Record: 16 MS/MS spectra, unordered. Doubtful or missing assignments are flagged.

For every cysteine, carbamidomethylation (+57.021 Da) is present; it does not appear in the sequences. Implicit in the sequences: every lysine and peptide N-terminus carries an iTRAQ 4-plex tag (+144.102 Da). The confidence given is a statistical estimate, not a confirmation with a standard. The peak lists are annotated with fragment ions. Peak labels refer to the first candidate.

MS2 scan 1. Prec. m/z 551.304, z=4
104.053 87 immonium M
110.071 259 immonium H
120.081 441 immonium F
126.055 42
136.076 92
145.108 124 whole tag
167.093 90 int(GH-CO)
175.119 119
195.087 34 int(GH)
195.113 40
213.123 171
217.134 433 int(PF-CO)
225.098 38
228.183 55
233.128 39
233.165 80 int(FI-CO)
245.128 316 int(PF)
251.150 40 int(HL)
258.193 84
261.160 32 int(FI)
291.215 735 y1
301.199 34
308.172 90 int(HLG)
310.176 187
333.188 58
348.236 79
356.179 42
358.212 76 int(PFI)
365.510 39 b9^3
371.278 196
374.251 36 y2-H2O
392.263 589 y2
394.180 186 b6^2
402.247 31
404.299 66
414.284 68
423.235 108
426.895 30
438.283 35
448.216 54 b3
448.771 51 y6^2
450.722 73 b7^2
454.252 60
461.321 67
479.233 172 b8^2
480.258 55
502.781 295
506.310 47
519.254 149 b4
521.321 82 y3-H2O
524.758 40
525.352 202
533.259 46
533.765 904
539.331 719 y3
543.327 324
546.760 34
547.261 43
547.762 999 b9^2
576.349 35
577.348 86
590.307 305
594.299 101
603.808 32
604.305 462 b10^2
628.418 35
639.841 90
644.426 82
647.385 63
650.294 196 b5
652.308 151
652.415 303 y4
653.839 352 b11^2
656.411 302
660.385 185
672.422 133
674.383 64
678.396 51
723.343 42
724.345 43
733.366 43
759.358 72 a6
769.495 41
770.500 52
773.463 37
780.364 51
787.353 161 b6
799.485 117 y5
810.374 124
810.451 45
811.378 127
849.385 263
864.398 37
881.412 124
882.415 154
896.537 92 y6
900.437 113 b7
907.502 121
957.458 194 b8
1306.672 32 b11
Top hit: SSEAMHLGHLVPFIFTK
Confidence: 0.99
Mods: only the fixed ones
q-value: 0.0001
Order not shown by the fragments: S1-E3

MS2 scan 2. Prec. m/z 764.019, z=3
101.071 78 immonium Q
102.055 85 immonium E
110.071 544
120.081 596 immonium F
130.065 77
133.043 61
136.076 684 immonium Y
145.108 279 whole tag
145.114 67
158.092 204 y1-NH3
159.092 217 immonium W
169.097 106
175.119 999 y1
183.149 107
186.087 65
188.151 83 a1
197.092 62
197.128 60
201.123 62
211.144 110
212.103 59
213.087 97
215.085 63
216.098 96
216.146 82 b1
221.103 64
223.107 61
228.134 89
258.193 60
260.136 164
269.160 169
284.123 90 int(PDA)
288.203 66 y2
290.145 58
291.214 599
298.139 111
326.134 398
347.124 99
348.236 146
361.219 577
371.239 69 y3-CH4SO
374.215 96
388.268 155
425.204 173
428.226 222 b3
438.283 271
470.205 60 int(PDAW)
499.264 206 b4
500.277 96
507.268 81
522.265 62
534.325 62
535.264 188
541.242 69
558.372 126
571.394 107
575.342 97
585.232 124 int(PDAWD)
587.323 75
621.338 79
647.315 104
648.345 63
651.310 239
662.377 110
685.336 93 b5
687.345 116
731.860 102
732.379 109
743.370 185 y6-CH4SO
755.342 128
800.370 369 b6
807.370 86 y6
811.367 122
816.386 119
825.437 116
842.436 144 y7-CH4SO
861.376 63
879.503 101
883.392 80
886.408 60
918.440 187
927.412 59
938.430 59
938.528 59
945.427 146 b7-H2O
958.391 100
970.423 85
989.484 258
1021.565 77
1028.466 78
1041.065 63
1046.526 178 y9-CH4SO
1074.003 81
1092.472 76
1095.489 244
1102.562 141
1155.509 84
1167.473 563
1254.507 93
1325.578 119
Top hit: APDAWDYSQGFVNEEM[+15.9949]IR as its M+2 isotope
Confidence: 0.75

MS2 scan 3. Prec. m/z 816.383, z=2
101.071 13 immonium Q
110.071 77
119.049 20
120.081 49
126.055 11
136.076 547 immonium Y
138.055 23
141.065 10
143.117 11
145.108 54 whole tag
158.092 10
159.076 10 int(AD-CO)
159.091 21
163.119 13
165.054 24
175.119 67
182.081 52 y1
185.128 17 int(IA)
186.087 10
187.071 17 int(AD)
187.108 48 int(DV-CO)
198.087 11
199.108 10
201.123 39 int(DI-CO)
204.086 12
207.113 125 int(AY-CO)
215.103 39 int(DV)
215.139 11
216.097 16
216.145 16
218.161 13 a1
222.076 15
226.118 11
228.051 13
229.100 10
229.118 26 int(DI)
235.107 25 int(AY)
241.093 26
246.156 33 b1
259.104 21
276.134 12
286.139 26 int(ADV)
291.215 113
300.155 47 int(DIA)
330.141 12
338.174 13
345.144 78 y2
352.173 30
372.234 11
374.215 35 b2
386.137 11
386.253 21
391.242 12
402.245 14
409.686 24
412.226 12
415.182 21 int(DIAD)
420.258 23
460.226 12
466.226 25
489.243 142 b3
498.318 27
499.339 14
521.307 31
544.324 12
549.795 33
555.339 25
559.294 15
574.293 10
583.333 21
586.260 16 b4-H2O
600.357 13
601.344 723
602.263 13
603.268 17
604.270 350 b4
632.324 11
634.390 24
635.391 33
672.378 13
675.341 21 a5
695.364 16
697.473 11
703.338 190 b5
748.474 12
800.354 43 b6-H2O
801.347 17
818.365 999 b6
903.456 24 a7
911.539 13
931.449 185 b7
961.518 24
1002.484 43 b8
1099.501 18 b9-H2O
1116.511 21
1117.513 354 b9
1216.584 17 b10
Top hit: TQDDVDIADVAYY
Confidence: 0.99
Mods: only the fixed ones
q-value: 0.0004
Order not shown by the fragments: none

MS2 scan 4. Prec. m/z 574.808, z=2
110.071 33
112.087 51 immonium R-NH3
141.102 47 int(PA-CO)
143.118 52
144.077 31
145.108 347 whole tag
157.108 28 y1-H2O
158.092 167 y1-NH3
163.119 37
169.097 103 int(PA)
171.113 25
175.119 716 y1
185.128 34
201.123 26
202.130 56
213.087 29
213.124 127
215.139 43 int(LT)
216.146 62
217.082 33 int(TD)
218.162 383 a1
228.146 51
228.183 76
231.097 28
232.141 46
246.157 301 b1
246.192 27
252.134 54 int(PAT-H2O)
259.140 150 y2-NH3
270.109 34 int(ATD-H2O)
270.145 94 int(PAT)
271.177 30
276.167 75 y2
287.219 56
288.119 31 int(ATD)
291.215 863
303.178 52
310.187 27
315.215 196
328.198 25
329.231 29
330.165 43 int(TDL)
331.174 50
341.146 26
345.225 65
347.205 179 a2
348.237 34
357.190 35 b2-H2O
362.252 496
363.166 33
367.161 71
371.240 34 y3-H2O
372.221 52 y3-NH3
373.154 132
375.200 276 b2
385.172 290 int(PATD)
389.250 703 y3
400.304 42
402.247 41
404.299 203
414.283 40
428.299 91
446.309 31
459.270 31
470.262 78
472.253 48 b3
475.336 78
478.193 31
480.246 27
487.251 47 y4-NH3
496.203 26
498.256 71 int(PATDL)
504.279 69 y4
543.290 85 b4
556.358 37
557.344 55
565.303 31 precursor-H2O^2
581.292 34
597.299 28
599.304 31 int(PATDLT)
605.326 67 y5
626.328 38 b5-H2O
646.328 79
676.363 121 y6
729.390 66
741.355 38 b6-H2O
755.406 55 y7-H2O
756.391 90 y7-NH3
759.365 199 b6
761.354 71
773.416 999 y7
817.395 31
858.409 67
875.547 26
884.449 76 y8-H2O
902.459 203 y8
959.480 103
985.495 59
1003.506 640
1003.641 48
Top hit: TEPATDLTR as its M+1 isotope
Confidence: 0.99
Mods: only the fixed ones
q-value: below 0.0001
Order not shown by the fragments: none

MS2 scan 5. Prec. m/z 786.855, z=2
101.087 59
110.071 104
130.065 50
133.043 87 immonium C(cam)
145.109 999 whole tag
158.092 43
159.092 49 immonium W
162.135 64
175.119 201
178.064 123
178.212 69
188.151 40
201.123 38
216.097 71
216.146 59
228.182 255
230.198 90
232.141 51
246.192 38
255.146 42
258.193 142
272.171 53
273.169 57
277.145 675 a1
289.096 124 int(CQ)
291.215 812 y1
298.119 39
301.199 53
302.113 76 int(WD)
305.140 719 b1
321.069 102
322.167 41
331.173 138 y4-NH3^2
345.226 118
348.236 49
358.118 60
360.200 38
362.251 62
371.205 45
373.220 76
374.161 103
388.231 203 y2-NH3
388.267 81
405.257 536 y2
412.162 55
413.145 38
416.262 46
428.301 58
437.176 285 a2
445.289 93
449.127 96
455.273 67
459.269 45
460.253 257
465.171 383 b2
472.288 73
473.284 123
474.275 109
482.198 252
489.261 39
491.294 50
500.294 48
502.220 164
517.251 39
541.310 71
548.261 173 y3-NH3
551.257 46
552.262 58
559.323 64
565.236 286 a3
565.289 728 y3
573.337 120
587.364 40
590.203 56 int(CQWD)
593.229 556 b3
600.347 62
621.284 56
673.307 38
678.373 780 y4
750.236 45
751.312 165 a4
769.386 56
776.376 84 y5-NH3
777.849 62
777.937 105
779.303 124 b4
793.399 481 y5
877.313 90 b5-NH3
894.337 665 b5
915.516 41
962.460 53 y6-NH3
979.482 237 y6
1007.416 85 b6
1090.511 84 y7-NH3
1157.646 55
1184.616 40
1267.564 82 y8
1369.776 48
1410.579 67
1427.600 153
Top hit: CCQWDLCNK as its M+1 isotope
Confidence: 0.99
Mods: only the fixed ones
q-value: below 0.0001
Order not shown by the fragments: none

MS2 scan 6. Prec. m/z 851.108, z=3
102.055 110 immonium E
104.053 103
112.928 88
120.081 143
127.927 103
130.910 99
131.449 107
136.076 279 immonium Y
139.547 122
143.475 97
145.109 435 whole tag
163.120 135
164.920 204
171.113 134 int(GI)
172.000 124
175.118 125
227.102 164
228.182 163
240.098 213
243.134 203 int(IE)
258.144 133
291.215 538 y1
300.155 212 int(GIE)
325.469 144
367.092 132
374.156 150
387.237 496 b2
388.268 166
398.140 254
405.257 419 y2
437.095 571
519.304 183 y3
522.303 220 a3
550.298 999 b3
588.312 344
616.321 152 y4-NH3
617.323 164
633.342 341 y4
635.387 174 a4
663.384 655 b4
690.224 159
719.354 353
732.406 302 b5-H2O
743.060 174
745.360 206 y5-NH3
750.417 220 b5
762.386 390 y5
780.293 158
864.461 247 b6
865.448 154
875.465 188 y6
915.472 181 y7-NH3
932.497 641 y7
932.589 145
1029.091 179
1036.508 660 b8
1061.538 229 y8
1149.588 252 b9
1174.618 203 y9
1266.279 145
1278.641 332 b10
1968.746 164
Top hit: ELYLSNN[+0.9840]GIEVIEGLENNNK
Confidence: 0.85
Other candidates: ELYLSN[+0.9840]NGIEVIEGLENNNK (confidence 0.10)
These differ only in where the modification sits.
Mods: deamidation on N7
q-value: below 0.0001
Order not shown by the fragments: E1-L2, N7-G8

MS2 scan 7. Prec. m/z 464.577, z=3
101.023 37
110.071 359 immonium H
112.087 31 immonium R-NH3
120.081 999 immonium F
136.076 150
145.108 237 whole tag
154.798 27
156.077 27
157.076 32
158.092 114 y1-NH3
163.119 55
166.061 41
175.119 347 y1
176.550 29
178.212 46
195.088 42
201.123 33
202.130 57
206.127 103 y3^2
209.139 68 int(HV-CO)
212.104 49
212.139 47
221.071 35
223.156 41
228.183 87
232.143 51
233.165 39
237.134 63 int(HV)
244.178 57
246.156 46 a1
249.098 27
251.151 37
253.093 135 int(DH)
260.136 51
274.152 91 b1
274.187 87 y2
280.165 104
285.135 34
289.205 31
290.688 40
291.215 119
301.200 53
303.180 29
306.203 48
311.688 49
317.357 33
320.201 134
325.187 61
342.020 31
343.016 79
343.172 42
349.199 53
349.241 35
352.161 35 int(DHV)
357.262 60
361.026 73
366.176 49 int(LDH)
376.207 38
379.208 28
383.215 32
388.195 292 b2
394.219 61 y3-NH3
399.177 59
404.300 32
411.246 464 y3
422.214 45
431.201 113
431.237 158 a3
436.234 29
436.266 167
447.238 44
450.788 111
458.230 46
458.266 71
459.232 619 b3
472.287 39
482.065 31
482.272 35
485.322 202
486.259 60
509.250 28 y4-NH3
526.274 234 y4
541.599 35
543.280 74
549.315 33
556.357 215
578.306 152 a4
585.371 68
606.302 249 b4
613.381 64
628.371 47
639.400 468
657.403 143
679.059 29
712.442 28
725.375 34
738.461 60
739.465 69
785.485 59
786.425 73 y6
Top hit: ENAFFLDHVR
Confidence: 0.99
Mods: only the fixed ones
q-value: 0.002
Order not shown by the fragments: F5-L6

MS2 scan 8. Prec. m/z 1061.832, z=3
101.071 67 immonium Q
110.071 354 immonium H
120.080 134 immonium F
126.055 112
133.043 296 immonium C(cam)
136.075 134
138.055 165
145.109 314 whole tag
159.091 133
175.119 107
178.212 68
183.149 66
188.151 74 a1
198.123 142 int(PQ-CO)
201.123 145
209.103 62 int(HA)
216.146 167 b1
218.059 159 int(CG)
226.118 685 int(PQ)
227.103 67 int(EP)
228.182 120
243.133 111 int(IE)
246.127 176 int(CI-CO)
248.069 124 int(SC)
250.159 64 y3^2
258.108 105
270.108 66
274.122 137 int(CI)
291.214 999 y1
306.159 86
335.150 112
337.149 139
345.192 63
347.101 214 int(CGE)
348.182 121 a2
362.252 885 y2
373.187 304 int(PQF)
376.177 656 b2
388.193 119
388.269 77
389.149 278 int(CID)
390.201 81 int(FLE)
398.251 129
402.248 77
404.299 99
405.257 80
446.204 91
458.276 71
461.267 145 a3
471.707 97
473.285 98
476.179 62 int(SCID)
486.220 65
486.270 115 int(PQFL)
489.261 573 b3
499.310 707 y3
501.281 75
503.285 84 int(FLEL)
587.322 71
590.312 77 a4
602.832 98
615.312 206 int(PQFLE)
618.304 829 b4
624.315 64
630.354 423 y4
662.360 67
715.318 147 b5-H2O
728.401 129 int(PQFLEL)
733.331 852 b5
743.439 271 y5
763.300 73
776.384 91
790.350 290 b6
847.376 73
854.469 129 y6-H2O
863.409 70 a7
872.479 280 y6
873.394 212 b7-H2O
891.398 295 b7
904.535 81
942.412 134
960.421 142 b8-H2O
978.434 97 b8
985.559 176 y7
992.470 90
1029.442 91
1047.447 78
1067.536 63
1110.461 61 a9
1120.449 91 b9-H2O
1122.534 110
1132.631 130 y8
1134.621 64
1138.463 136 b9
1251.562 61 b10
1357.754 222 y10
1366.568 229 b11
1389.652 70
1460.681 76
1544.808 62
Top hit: ACIEN[+0.9840]GTSCIDICGEPQFLELMHAK as its M+1 isotope
Confidence: 0.90
Mods: deamidation on N5
Order not shown by the fragments: I12-E15, P16-Q17

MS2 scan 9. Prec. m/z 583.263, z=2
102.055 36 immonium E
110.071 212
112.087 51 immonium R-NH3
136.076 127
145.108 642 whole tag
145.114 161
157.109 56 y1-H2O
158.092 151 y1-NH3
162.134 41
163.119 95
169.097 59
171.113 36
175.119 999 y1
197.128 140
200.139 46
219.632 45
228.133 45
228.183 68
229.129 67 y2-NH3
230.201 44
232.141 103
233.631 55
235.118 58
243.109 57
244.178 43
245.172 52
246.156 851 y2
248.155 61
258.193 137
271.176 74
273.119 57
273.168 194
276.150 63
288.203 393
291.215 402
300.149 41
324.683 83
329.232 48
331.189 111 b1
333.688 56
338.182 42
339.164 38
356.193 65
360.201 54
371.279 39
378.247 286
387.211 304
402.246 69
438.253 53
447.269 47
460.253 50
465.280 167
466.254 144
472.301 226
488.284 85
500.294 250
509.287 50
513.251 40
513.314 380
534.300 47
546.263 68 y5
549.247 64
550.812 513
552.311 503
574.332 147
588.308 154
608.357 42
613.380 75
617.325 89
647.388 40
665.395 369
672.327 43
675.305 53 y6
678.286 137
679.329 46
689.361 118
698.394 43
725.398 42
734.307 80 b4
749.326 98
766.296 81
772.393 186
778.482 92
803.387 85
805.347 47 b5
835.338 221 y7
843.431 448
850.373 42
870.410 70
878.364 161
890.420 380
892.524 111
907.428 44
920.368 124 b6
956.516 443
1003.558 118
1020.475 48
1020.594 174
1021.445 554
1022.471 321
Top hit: WCENADAR
Confidence: 0.99
Mods: only the fixed ones
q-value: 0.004
Order not shown by the fragments: none

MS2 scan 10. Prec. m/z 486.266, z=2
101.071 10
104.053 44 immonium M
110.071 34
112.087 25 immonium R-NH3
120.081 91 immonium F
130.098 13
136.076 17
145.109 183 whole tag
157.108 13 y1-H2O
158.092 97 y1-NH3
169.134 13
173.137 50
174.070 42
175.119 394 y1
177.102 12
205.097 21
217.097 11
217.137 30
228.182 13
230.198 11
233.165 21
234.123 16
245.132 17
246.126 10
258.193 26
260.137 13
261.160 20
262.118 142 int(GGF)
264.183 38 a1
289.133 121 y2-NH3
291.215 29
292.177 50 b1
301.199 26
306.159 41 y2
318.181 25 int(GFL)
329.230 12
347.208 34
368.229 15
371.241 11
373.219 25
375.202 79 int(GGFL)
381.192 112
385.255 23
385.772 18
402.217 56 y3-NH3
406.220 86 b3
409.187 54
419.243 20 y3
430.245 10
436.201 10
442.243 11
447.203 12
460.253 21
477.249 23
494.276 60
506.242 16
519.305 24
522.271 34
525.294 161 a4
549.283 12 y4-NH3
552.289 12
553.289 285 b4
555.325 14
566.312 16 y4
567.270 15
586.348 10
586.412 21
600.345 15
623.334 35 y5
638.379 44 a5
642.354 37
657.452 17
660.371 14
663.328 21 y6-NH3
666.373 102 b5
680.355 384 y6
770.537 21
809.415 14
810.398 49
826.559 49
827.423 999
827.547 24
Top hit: FGGFLMR
Confidence: 0.99
Mods: only the fixed ones
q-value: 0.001
Order not shown by the fragments: none

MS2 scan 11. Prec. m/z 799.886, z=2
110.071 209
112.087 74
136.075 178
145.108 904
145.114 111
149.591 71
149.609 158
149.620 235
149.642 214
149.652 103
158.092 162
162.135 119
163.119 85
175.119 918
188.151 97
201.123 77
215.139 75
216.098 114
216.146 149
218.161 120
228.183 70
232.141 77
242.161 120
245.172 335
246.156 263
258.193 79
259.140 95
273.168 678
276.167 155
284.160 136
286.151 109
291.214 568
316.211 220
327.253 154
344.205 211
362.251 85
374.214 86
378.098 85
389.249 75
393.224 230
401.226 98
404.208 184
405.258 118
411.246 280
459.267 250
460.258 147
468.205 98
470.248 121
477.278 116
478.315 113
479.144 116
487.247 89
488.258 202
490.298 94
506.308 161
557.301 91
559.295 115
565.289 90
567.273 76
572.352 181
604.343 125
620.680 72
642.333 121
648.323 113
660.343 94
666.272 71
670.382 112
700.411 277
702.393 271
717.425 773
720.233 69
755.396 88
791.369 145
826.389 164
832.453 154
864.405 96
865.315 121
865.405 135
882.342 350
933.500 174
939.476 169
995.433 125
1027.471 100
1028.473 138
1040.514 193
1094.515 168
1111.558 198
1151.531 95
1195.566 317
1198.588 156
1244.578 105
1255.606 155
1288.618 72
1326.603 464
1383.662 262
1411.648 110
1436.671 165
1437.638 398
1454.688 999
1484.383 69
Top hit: no peptide assigned

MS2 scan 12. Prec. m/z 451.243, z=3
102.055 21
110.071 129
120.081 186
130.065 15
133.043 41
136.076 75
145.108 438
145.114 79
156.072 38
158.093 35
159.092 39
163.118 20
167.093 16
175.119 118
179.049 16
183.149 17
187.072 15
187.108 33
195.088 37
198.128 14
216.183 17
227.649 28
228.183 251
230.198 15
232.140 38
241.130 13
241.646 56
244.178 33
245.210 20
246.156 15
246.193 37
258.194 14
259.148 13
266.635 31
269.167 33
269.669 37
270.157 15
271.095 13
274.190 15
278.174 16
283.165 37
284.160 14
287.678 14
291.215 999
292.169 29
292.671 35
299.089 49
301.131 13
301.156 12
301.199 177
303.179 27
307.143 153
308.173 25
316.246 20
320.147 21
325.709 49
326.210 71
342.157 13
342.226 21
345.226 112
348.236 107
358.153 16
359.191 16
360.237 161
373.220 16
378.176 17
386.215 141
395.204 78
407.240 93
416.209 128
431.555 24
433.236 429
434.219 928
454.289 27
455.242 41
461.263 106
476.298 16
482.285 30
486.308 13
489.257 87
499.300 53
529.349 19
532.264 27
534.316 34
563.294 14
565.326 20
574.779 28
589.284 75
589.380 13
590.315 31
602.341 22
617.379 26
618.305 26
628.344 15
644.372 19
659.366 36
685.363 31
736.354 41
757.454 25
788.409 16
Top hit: unidentified

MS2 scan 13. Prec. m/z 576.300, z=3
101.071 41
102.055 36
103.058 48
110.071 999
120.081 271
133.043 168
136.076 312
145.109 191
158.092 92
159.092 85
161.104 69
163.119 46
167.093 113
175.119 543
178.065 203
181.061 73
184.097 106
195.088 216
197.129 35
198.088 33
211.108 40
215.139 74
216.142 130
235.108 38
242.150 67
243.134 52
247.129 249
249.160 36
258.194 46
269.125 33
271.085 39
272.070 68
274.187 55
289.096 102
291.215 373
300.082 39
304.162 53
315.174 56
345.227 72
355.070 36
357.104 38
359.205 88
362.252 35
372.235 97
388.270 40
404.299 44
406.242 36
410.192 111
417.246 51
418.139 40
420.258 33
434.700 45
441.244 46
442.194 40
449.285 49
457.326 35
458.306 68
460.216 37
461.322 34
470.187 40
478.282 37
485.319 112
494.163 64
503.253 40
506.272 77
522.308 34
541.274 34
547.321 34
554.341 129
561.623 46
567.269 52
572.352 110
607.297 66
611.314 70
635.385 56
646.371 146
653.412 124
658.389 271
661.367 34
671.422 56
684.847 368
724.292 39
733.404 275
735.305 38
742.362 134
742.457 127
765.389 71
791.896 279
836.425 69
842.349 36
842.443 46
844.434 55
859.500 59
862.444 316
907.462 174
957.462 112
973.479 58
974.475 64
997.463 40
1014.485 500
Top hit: no confident match

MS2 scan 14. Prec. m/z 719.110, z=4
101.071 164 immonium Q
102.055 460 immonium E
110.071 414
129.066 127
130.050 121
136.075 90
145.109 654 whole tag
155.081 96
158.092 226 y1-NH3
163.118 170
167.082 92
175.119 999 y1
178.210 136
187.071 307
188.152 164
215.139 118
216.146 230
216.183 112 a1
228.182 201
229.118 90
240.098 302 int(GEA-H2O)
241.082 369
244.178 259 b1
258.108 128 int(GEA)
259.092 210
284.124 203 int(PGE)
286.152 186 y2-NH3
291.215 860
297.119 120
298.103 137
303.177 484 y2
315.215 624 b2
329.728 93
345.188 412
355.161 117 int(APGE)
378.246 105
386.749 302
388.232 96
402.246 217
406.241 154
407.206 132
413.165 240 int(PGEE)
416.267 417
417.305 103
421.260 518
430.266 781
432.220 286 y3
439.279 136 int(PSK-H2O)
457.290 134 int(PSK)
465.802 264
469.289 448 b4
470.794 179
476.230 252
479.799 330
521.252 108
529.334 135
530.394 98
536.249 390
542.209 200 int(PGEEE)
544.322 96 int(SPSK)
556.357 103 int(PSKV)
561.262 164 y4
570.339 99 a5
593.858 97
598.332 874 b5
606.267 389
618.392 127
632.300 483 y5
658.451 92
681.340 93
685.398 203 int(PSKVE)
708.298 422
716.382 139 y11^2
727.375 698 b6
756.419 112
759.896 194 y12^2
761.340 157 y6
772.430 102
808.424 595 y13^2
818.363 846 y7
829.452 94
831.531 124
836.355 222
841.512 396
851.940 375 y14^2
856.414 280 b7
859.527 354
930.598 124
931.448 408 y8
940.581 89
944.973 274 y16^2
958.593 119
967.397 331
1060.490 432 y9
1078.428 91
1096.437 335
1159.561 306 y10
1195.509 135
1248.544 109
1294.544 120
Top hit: VAPGEEEQGESPSKVELGEAEEQR as its M+1 isotope
Confidence: 0.99
Mods: only the fixed ones
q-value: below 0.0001
Order not shown by the fragments: P3-G4, G9-E10

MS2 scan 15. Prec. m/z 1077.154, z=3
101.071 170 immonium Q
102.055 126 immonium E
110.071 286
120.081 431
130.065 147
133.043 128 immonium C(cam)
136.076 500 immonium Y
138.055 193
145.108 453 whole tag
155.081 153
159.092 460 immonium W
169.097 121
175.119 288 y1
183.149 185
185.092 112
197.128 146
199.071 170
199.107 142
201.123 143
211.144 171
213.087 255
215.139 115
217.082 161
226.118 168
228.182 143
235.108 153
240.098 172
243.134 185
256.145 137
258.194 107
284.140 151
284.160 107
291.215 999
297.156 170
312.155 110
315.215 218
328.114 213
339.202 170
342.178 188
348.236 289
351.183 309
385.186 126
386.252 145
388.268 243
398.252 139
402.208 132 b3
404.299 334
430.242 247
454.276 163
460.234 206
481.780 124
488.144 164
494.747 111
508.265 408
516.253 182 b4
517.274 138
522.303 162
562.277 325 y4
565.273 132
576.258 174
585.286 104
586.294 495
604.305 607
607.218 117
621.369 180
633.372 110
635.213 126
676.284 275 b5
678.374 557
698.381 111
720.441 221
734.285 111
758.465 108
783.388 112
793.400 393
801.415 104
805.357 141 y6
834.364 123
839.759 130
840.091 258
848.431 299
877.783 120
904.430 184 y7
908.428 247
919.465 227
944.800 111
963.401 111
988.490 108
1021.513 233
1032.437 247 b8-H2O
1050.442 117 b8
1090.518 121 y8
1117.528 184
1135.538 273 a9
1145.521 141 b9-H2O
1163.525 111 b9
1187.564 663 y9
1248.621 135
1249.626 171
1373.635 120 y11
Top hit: DAANCWTSLLESEYAADPWVQDQMQR as its M+1 isotope
Confidence: 0.99
Mods: only the fixed ones
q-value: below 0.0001
Order not shown by the fragments: D1-A3, W6-S8, L10-A15, A16-D17, Q21-D22, Q23-Q25

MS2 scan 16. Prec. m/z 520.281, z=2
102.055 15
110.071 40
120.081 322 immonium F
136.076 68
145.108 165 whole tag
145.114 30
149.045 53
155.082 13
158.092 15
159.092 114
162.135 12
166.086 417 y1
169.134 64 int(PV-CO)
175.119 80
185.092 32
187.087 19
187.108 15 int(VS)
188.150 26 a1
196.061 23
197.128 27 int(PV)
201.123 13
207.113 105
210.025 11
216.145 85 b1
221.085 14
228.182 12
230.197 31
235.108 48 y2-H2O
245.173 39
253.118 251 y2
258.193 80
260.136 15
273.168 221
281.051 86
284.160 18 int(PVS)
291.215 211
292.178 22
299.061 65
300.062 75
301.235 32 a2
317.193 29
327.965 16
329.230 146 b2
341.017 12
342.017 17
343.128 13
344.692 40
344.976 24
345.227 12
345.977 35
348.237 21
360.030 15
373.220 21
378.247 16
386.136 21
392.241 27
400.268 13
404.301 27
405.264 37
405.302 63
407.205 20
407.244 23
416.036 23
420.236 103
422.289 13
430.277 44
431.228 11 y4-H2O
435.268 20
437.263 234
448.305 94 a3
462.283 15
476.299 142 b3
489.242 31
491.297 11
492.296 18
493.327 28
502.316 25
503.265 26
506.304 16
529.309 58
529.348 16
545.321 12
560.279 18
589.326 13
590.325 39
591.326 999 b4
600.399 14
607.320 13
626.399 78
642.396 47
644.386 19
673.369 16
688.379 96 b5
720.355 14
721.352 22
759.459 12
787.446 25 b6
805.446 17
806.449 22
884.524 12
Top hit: ALFDPVSF
Confidence: 0.99
Mods: only the fixed ones
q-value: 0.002
Order not shown by the fragments: none

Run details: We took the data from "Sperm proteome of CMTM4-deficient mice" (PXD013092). In terms of species, the sample is from Mus musculus. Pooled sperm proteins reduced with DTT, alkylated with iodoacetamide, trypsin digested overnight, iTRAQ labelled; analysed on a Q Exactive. Sample conditions: material: sperm; itraq mix: Cmtm4 knockout and wild type. Protein digestion was performed with trypsin. The data come from Q Exactive.